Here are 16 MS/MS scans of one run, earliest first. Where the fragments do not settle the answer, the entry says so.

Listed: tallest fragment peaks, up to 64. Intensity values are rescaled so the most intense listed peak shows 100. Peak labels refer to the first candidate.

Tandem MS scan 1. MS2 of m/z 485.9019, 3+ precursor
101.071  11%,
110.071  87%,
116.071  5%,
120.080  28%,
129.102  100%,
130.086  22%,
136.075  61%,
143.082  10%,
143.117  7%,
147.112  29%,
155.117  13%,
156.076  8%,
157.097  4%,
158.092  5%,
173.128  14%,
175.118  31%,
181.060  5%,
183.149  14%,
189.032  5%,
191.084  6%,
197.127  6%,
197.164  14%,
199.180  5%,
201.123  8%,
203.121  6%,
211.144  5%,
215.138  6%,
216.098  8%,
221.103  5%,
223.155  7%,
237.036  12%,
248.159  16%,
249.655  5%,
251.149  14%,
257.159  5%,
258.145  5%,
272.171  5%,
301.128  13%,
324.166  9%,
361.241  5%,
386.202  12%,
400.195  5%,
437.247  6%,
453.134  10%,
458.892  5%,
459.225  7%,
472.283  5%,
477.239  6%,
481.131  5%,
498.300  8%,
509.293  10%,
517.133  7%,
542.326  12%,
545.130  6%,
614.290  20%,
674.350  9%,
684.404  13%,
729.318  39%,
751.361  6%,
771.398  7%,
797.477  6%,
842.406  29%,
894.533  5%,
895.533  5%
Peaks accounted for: 129.102 is y1-H2O | 110.071 is Imm-H | 147.112 is y1 | 130.086 is y1-NH3 | 248.159 is y2 | 684.404 is y6 | 101.071 is a1 | 324.166 is SVH internal | 498.300 is y4 | 545.130 is b4-NH3 | 797.477 is y7 | 437.247 is LSVH internal | 249.655 is y4++ | 895.533 is y8 isotope | 894.533 is y8 | 361.241 is y3 | 116.071 is y2-NH3++
Proposed peptides: {"QC[+45.9877]M[+15.9949]HPLSVHLTK": "90%"}

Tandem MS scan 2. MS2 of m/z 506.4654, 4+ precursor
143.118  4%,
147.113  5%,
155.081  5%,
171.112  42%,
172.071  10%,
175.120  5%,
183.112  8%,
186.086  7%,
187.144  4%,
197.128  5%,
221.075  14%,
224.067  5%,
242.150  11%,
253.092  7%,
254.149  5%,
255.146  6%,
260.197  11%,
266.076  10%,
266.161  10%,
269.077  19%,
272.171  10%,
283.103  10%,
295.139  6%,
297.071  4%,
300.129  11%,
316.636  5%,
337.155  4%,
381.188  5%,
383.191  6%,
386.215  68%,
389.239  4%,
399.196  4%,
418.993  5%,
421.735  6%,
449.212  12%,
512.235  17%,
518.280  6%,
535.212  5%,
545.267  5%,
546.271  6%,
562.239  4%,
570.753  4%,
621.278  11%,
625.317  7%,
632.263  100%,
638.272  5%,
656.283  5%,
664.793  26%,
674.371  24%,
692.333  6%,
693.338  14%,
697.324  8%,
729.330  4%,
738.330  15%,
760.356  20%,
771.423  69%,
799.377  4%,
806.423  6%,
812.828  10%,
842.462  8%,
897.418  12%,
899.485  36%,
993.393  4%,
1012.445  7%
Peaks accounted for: 632.263 is y5 | 386.215 is y3 | 664.793 is y11++ | 760.356 is y6 | 269.077 is C[+45.9877]F-CO internal | 738.330 is y12++ | 897.418 is y7 | 449.212 is y7++ | 300.129 is b3 | 621.278 is y10++ | 266.161 is HK internal | 272.171 is y2 | 812.828 is y13++ | 172.071 is b2 | 283.103 is b3-NH3 | 1012.445 is y8 | 253.092 is DH internal | 186.086 is GQ internal | 255.146 is y2-NH3 | 381.188 is b4-H2O | 175.120 is y1 | 535.212 is y4 | 316.636 is y5++ | 656.283 is y11-NH3++ | 729.330 is y12-H2O++ | 993.393 is b9-H2O | 297.071 is C[+45.9877]F internal | 399.196 is b4 | 562.239 is y9-NH3++ | 570.753 is y9++
Proposed peptides: {"NGQVC[+45.9877]FSTQDHKPC[+45.9877]NPR": "90%"}
Protein's organism: Canis lupus
Likely co-fragmented peptide: IGAPGVEEIK/2 at m/z 506.79, with 147.113 is y1 | 171.112 is b2 | 242.150 is b3 | 260.197 is y2 | 389.239 is y3 | 518.280 is y4 | 674.371 is y6 | 771.423 is y7 | 842.462 is y8 | 899.485 is y9

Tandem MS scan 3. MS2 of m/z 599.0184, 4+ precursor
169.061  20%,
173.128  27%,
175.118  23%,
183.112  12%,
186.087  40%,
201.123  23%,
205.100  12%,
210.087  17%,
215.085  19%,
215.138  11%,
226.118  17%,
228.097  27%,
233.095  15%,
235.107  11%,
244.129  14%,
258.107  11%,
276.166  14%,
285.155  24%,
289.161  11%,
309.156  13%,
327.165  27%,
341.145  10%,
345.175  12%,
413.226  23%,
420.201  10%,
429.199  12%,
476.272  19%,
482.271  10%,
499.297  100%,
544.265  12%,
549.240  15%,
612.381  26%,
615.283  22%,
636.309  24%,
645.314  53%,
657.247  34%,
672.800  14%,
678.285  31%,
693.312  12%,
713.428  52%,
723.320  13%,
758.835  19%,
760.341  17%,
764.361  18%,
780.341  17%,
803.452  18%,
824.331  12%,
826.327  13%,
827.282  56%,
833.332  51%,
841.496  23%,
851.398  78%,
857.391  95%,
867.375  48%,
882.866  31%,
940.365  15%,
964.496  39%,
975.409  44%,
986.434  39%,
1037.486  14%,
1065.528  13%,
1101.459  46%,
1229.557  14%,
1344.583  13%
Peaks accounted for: 857.391 is y7 | 645.314 is y5 | 833.332 is y14++ | 1101.459 is y9 | 975.409 is y17++ | 986.434 is y8 | 882.866 is y15++ | 327.165 is b4-H2O | 285.155 is VGQ internal | 175.118 is y1 | 413.226 is y3 | 615.283 is y10++ | 758.835 is y13++ | 760.341 is y6 | 226.118 is b3-H2O | 672.800 is y11++ | 276.166 is y2 | 244.129 is b3 | 1229.557 is y10 | 723.320 is y12++ | 1344.583 is y11 | 345.175 is b4 | 544.265 is y4 | 429.199 is y7++ | 824.331 is y14-H2O++
Proposed peptides: {"VGSTVGQVC[+45.9877]ATDKDEPDTMHTR": "90%"}
Likely co-fragmented peptide: LDQQTLPLGGR/2 at m/z 599.33, with 289.161 is y3 | 499.297 is y5 | 612.381 is y6 | 713.428 is y7

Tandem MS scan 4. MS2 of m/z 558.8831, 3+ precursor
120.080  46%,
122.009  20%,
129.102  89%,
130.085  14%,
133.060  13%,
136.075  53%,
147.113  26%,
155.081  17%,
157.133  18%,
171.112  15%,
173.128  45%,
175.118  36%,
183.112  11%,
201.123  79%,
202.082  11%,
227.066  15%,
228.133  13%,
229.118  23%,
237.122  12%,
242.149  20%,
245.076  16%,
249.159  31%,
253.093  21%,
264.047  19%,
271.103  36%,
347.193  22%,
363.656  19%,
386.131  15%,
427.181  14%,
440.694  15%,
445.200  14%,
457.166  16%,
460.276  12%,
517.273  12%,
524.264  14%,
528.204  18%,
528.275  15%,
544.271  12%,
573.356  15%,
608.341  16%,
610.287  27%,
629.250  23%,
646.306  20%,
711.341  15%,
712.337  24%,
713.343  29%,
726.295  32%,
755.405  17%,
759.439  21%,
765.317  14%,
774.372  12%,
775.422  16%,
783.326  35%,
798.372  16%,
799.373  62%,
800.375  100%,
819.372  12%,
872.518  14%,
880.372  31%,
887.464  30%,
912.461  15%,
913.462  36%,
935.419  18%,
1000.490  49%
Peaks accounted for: 271.103 is y2 | 783.326 is y8 | 726.295 is y7 | 880.372 is y9 | 629.250 is y6 | 253.093 is y2-H2O | 363.656 is y7++ | 528.204 is y5 | 245.076 is b2 | 457.166 is y4 | 227.066 is b2-H2O | 440.694 is y9++ | 386.131 is y3 | 427.181 is b4-H2O | 765.317 is y8-H2O
Proposed peptides: {"EDLSSNC[+45.9877]PGPTAADHD": "90%"}

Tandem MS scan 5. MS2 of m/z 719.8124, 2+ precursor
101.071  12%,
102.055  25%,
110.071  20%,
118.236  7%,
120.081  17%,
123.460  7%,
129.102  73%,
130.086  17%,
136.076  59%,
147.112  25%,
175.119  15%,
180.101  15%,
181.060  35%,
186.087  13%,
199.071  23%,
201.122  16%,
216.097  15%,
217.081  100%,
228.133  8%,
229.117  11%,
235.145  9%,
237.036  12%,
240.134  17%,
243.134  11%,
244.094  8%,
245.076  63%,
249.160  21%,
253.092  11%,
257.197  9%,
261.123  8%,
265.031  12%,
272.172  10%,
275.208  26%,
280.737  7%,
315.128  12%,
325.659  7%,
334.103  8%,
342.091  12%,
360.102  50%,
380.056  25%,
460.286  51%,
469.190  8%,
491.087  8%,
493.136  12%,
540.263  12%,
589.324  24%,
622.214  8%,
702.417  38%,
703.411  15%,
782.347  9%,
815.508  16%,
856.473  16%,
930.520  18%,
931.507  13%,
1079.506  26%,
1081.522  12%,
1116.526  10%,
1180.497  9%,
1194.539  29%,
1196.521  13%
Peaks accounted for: 217.081 is a2 | 129.102 is y1-H2O | 245.076 is b2 | 460.286 is y4 | 360.102 is b3 | 702.417 is y6 | 1194.539 is y10 | 1079.506 is y9 | 275.208 is y2 | 380.056 is DC[+45.9877]D internal | 102.055 is Imm-E | 147.112 is y1 | 589.324 is y5 | 930.520 is y8 | 130.086 is y1-NH3 | 201.122 is DL-CO internal | 815.508 is y7 | 186.087 is GQ internal | 101.071 is Imm-Q | 315.128 is EGQ internal | 540.263 is y9++ | 265.031 is DC[+45.9877] internal | 342.091 is b3-H2O | 237.036 is DC[+45.9877]-CO internal | 243.134 is LE internal | 229.117 is DL internal | 257.197 is y2-H2O | 491.087 is b4-H2O
Proposed peptides: {"DEDC[+45.9877]DLLEGQKK": "90%"}

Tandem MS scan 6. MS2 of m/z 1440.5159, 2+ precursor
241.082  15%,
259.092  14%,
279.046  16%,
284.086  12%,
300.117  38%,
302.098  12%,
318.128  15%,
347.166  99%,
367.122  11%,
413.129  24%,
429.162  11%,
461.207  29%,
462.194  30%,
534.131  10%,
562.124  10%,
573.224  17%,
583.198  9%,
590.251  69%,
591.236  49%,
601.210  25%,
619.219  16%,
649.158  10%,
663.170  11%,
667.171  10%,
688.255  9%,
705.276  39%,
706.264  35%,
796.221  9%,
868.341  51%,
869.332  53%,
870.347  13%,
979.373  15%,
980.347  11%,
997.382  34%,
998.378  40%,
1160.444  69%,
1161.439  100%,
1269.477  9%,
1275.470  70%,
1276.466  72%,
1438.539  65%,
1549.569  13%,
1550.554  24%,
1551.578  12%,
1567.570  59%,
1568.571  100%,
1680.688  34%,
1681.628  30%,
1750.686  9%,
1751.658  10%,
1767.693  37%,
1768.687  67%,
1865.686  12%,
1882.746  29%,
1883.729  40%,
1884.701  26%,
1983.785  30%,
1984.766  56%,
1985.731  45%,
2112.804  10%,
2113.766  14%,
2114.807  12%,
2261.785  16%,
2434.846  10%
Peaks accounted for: 1568.571 is y12 isotope | 1161.439 is y9 isotope | 347.166 is y3 | 1276.466 is y10 isotope | 1275.470 is y10 | 1160.444 is y9 | 590.251 is y5 | 1768.687 is y14 isotope | 1438.539 is y11 | 1567.570 is y12 | 868.341 is y7 | 998.378 is y8 isotope | 705.276 is y6 | 300.117 is b3-H2O | 1767.693 is y14 | 997.382 is y8 | 461.207 is y4 | 601.210 is b6-H2O | 1550.554 is y12-NH3 | 573.224 is y5-NH3 | 279.046 is C[+45.9877]E internal | 619.219 is b6 | 2261.785 is y18 | 979.373 is y8-H2O | 318.128 is b3 | 241.082 is EE-H2O internal | 259.092 is EE internal | 1549.569 is y12-H2O | 1865.686 is y15-NH3 | 284.086 is EGD-H2O internal | 302.098 is EGD internal | 429.162 is b4-H2O | 980.347 is y8-NH3 | 2112.804 is y17 | 688.255 is y6-NH3
Proposed peptides: {"STEEGDC[+45.9877]ETDSLEYDYEYDENGDR": "90%"}
Protein's organism: Canis lupus

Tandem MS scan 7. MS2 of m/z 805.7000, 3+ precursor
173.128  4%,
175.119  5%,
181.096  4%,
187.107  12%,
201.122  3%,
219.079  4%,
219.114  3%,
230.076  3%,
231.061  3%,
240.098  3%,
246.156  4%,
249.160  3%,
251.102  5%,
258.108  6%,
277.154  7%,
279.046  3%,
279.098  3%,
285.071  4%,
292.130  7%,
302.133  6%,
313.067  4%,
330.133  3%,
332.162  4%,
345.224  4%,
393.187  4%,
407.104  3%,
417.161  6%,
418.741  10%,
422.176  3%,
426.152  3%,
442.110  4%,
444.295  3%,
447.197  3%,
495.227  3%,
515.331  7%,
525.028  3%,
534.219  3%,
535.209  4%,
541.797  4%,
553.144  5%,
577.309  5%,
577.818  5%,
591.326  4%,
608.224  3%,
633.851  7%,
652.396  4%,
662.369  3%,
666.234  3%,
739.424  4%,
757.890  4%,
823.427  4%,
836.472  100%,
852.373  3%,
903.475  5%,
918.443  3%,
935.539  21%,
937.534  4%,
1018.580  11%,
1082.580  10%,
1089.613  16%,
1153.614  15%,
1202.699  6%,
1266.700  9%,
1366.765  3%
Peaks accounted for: 836.472 is y8 | 935.539 is y9 | 1089.613 is y11-CH4SO | 1153.614 is y11 | 187.107 is b2 | 1018.580 is y10-CH4SO | 418.741 is y8++ | 1082.580 is y10 | 1266.700 is y12 | 277.154 is YL internal | 515.331 is y5 | 633.851 is y12++ | 292.130 is YQ internal | 417.161 is b4 | 302.133 is b3 | 1202.699 is y12-CH4SO | 258.108 is QE internal | 175.119 is y1 | 251.102 is DY-CO internal | 577.309 is y11++ | 345.224 is y3 | 541.797 is y10++ | 739.424 is y7 | 442.110 is EC[+45.9877]Y internal | 652.396 is y6 | 591.326 is PSHAVV internal | 332.162 is LAM[+15.9949] internal | 285.071 is C[+45.9877]Y-CO internal | 219.079 is AM[+15.9949] internal | 313.067 is C[+45.9877]Y internal | 246.156 is y2 | 393.187 is PSHA internal | 918.443 is y16++ | 495.227 is YLAM[+15.9949] internal | 279.098 is DY internal | 231.061 is DD internal | 444.295 is y4 | 249.160 is YL-CO internal | 240.098 is QE-H2O internal | 407.104 is QEC[+45.9877] internal | 426.152 is C[+45.9877]YL internal | 279.046 is EC[+45.9877] internal
Proposed peptides: {"SVDDYQEC[+45.9877]YLAM[+15.9949]VPSHAVVAR": "90%"}
Protein's organism: Bos taurus

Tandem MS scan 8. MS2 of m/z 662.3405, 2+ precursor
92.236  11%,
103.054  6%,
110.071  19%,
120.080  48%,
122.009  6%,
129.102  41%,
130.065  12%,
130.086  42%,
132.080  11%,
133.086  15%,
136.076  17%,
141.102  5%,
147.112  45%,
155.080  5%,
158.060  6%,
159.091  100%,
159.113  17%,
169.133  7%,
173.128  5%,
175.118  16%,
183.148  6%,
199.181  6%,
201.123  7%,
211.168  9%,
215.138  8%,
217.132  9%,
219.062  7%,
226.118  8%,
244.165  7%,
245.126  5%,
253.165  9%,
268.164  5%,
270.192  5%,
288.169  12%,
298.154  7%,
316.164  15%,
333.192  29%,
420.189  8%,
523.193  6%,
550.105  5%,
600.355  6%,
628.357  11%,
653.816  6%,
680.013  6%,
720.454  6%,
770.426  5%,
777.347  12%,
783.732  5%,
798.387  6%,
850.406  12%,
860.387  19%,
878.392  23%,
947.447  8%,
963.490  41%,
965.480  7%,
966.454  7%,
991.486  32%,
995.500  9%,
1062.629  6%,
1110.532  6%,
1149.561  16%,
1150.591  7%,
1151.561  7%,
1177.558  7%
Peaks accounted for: 159.091 is Imm-W | 147.112 is y1 | 130.086 is y1-NH3 | 963.490 is a9 | 129.102 is y1-H2O | 991.486 is b9 | 333.192 is y2 | 878.392 is b8 | 860.387 is b8-H2O | 1149.561 is a10 | 316.164 is y2-NH3 | 850.406 is a8 | 777.347 is b7 | 628.357 is b6 | 253.165 is b2-NH3 | 215.138 is TL internal | 1177.558 is b10 | 653.816 is parent-NH3++ | 270.192 is b2
Proposed peptides: {"LRGGMLC[+45.9877]TLWK": "90%"}
Protein's organism: Canis lupus

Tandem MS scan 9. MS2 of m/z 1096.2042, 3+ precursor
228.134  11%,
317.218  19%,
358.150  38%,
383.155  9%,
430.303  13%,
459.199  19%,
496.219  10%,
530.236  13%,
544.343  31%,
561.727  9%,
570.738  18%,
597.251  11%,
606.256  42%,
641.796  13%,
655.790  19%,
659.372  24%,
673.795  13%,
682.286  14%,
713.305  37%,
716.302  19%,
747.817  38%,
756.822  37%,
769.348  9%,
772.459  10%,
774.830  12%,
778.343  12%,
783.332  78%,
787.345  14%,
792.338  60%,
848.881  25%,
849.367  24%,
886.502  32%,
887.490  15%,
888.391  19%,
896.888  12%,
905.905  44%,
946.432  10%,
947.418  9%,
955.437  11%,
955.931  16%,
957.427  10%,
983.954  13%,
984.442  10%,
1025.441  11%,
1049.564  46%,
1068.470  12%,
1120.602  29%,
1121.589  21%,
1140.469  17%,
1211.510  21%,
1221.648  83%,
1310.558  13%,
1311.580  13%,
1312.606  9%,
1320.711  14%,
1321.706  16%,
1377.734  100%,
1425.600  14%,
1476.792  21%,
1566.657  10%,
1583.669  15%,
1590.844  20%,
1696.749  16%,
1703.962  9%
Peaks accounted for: 1377.734 is y13 | 1221.648 is y11 | 783.332 is b16-H2O++ | 792.338 is b16++ | 1049.564 is y9 | 905.905 is b18++ | 606.256 is b12++ | 747.817 is b15-H2O++ | 358.150 is b3 | 756.822 is b15++ | 713.305 is b14++ | 886.502 is y8 | 544.343 is y5 | 1120.602 is y10 | 848.881 is b17++ | 659.372 is y6 | 1211.510 is b12 | 1476.792 is y14 | 1590.844 is y15 | 655.790 is b13++ | 459.199 is b4 | 317.218 is y3 | 716.302 is b7 | 888.391 is b9 | 570.738 is b11++ | 1140.469 is b11 | 1696.749 is b17 | 1321.706 is y12 isotope | 955.931 is b19++ isotope | 1583.669 is b16 | 1425.600 is b14 | 787.345 is b8 | 1320.711 is y12 | 530.236 is b5 | 1310.558 is b13 | 430.303 is y4 | 983.954 is b20++ | 896.888 is b18-H2O++ | 228.134 is IN internal | 1025.441 is b10 | 955.437 is b19++ | 597.251 is b12-H2O++ | 772.459 is y7 | 946.432 is b19-H2O++ | 561.727 is b11-H2O++
Proposed peptides: {"YGHTAGEATHDAVDSAINVGVTAYNIDNIGIK": "99%"}
Modified residues: none; Chemical formula: C142H220N40O50; Theoretical neutral mass: 3285.5902 Da; Backbone bonds with an ion: 26 of 31; Protein's organism: Canis lupus

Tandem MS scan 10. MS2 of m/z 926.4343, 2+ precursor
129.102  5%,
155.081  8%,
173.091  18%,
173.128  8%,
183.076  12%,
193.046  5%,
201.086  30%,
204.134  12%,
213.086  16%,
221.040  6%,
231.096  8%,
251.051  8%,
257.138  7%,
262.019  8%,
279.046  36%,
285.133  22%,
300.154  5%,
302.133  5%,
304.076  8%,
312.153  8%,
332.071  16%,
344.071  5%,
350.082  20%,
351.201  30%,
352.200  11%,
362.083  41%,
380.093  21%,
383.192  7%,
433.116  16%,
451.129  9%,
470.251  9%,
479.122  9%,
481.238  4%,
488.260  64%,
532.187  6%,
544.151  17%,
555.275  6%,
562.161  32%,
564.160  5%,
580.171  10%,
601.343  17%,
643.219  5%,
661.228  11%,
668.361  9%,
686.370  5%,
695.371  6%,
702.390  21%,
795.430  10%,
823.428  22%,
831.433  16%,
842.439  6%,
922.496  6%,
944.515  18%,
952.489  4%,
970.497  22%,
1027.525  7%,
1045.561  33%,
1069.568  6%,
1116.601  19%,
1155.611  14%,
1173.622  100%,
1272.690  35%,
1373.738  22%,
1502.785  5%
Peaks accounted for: 1173.622 is y11 | 488.260 is y4 | 362.083 is C[+45.9877]ET-H2O internal | 279.046 is C[+45.9877]E internal | 1272.690 is y12 | 1045.561 is y9 | 562.161 is b5-H2O | 201.086 is b2 | 351.201 is y3 | 1373.738 is y13 | 285.133 is HF internal | 702.390 is y6 | 380.093 is C[+45.9877]ET internal | 350.082 is b3 | 1116.601 is y10 | 944.515 is y8 | 173.091 is a2 | 601.343 is y5 | 831.433 is y7 | 213.086 is ET-H2O internal | 332.071 is b3-H2O | 1155.611 is y11-H2O | 204.134 is y2 | 183.076 is b2-H2O | 352.200 is TLH internal | 661.228 is b6-H2O | 580.171 is b5 | 451.129 is a4 | 470.251 is y4-H2O | 479.122 is b4 | 231.096 is ET internal | 251.051 is C[+45.9877]E-CO internal | 257.138 is HF-CO internal | 221.040 is AC[+45.9877] internal | 1502.785 is y14 | 193.046 is AC[+45.9877]-CO internal | 129.102 is y1-H2O | 481.238 is ETLH internal
Proposed peptides: {"EAC[+45.9877]ETVGATLETLHFGK": "90%"}
Protein's organism: Canis lupus

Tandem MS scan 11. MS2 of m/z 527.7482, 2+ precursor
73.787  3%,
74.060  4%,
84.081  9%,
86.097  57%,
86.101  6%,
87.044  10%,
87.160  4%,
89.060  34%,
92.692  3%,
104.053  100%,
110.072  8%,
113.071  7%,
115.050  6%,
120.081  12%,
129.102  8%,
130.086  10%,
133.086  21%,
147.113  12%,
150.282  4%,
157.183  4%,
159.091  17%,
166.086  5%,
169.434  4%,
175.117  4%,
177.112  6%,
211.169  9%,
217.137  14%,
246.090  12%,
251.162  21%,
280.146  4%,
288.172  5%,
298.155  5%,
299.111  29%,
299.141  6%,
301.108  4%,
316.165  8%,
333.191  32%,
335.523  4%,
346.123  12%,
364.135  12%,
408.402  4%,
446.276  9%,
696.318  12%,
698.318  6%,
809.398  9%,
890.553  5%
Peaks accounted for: 104.053 is Imm-M | 86.097 is Imm-L/I | 333.191 is y2 | 159.091 is Imm-W | 346.123 is LC[+45.9877]T-H2O internal | 696.318 is y5 | 246.090 is b3 | 364.135 is LC[+45.9877]T internal | 147.113 is y1 | 130.086 is y1-NH3 | 809.398 is y6 | 446.276 is y3 | 84.081 is Imm-K-NH3 | 316.165 is y2-NH3 | 129.102 is y1-H2O | 115.050 is b2 | 74.060 is Imm-T
Proposed peptides: {"GGMLC[+45.9877]TLWK": "90%"}
Protein's organism: Canis lupus

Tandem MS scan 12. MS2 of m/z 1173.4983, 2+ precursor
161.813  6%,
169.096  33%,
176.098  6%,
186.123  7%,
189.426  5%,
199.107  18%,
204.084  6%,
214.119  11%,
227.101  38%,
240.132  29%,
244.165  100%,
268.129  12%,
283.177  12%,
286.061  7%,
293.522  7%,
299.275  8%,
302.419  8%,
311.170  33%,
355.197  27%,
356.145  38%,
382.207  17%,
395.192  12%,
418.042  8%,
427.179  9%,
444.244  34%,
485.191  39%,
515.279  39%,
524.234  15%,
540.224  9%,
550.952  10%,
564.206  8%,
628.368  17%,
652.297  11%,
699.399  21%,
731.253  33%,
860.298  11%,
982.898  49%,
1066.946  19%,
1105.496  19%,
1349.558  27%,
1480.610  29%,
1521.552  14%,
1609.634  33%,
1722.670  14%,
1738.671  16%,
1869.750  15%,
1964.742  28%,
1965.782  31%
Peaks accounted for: 244.165 is y2 | 982.898 is y17++ | 515.279 is y5 | 356.145 is PEE internal | 227.101 is PE internal | 444.244 is y4 | 1609.634 is y14 | 731.253 is PEEEMD internal | 169.096 is AP internal | 311.170 is b4 | 1480.610 is y13 | 240.132 is AAP internal | 355.197 is y3-H2O | 1349.558 is y12 | 699.399 is y7 | 1105.496 is y10 | 1066.946 is y19++ | 199.107 is PE-CO internal | 382.207 is b5 | 628.368 is y6 | 1738.671 is y15 | 524.234 is PAPEE internal | 395.192 is PAPE internal | 283.177 is a4 | 214.119 is b3 | 427.179 is APEE internal | 186.123 is a3
Proposed peptides: {"AAAPAPEEEMDEC[+45.9877]EQALAAEPK": "90%"}

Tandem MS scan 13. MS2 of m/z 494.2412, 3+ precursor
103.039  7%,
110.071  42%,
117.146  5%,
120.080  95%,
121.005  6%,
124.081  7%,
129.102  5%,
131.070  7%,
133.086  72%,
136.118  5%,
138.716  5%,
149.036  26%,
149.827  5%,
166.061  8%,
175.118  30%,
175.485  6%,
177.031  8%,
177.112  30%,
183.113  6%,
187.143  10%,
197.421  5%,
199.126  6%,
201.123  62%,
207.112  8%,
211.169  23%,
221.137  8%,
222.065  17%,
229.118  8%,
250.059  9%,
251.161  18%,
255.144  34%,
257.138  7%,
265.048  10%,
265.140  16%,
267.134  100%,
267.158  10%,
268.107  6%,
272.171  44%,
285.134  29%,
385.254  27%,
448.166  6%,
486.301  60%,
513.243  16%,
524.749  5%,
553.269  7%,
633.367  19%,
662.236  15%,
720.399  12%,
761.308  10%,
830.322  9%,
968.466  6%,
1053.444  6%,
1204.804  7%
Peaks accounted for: 120.080 is Imm-F | 201.123 is a2 | 486.301 is y4 | 272.171 is y2 | 110.071 is Imm-H | 255.144 is y2-NH3 | 175.118 is y1 | 285.134 is FH internal | 385.254 is y3 | 633.367 is y5 | 513.243 is b4 | 662.236 is b5 | 720.399 is y6 | 761.308 is b6 | 830.322 is b7-H2O | 229.118 is b2 | 257.138 is FH-CO internal | 553.269 is y9++ | 968.466 is y8
Proposed peptides: {"DLFHC[+45.9877]VSFTLPR": "90%"}
Protein's organism: Bos taurus

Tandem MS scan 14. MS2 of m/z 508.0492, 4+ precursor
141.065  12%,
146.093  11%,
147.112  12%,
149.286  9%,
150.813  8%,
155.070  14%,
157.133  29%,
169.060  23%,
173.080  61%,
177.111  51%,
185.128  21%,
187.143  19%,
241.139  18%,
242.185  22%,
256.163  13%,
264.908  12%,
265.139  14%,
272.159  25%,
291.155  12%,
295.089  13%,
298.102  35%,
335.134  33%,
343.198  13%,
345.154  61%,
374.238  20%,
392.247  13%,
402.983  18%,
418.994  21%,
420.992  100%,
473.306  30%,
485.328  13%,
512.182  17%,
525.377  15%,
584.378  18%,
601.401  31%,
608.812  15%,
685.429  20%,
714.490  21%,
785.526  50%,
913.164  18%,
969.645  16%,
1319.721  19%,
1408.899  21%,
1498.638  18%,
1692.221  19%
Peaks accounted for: 785.526 is y7 | 298.102 is b3-H2O | 601.401 is y5 | 473.306 is y4 | 272.159 is SAL internal | 169.060 is b2-H2O | 714.490 is y6 | 374.238 is y3 | 584.378 is y5-NH3 | 969.645 is y9 | 343.198 is SALA internal | 485.328 is y9++ | 256.163 is ALA internal | 147.112 is y1
Proposed peptides: {"EGEMTLKSALALAIKVLNK": "90%"}
Modified residues: none; Chemical formula: C90H161N23O27S; Theoretical neutral mass: 2028.1653 Da; Backbone bonds with an ion: 7 of 18; Protein's organism: Canis lupus

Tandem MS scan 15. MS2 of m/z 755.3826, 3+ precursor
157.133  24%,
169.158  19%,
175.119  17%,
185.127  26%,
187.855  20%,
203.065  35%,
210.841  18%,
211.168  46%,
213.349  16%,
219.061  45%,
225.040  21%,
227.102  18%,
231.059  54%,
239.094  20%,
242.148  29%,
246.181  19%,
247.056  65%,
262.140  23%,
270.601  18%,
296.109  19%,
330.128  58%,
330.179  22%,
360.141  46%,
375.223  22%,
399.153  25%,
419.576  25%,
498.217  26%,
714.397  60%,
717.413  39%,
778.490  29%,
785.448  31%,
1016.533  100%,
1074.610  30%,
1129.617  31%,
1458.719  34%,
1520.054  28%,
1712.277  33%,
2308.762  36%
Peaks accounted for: 1016.533 is y10 | 330.128 is b3 | 231.059 is b2 | 360.141 is PC[+45.9877]I internal | 717.413 is y7 | 203.065 is a2 | 1129.617 is y11 | 246.181 is y2
Proposed peptides: {"DDVFLSVPC[+45.9877]ILGQNGISDVVK": "90%"}

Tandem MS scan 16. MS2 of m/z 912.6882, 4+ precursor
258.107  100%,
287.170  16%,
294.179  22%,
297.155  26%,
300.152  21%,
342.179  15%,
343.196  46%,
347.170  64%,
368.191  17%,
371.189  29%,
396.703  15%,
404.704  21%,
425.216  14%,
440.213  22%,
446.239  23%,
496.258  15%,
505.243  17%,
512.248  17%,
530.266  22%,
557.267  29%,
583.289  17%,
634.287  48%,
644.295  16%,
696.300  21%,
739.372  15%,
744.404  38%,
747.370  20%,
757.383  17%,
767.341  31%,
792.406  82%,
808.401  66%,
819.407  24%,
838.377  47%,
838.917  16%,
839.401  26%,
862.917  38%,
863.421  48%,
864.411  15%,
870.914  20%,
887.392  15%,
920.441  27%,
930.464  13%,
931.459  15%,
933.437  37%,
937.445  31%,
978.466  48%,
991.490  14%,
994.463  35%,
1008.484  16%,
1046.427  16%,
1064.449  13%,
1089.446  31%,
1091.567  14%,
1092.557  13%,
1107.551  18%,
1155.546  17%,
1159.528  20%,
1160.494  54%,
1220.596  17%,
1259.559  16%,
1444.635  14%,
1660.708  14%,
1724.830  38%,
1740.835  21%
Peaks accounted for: 258.107 is b3 | 792.406 is y7 | 978.466 is y9 | 863.421 is y15++ isotope | 634.287 is PPFYE internal | 343.196 is a4 | 862.917 is y15++ | 1724.830 is y15 | 371.189 is b4 | 557.267 is b5 | 297.155 is PQA internal | 294.179 is y2 | 300.152 is ADI internal | 1159.528 is b11-H2O | 747.370 is PPFYEL internal | 368.191 is PQAA internal | 505.243 is PPFY internal | 1220.596 is y11 | 757.383 is b7 | 644.295 is b6 | 287.170 is TGK internal | 1046.427 is b10-H2O | 496.258 is y4 | 739.372 is b7-H2O | 396.703 is y7++ | 342.179 is PPF internal | 1091.567 is y10 | 425.216 is y3 | 1064.449 is b10
Proposed peptides: {"AADIWSLGC[+45.9877]TIIEM[+15.9949]ATGKPPFYELGEPQAAMFK": "65%", "AADIWSLGC[+45.9877]TIIEMATGKPPFYELGEPQAAM[+15.9949]FK": "25%"}
Localization is not certain.
Protein's organism: Canis lupus

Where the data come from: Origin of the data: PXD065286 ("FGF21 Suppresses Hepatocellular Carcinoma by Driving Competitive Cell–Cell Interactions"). In terms of species, the sample is from Canis lupus familiaris. MDCK cells with Tet-induced Scrib shRNA, biotin-switch assay, S-nitrosylated cysteines labelled with iodoTMT, anti-FLAG immunoprecipitation of ASK1, tryptic digestion, LC-MS/MS on Q Exactive. Sample conditions: strain: MDCK; material: cells; genotype: FLAG-tagged ASK1 stable expression with tetracycline-inducible Scrib shRNA; extract: biotin switch, anti-FLAG immunoprecipitation of ASK1, trypsin digest. For digestion, trypsin was used. Run on Q Exactive.